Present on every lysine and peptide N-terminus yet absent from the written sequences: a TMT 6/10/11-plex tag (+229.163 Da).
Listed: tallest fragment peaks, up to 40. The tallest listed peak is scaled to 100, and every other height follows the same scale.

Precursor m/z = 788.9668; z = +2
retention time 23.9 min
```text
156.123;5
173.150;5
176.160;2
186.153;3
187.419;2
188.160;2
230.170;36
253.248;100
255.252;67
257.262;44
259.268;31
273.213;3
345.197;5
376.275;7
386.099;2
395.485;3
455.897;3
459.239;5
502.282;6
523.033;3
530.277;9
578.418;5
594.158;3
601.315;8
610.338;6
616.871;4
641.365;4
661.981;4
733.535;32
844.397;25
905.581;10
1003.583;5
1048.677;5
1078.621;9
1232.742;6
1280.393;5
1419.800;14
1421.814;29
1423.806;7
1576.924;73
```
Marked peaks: intact tag = 230.170 | b(1)+ = 345.197 | y(1)+ = 376.275 | b(3)+ = 459.239 | a(4)+ = 502.282 | b(4)+ = 530.277 | b(5)+ = 601.315 | y(9)++ = 616.871 | y(2)+ = 733.535 | b(8)+ = 844.397 | y(4)+ = 905.581 | y(9)+ = 1232.742 | parent+ = 1576.924
Ranking:
* DGGAAAGDKK | confident, 99%
Modified residues: only the fixed ones | Monoisotopic mass: 1575.9189 Da | Share of listed intensity explained: 38%

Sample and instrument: In terms of species, the sample is from Lathyrus oleraceus subsp. oleraceus. Sample conditions: material: seed protein isolate. Enzyme used for proteolysis: trypsin. Measured on Q Exactive.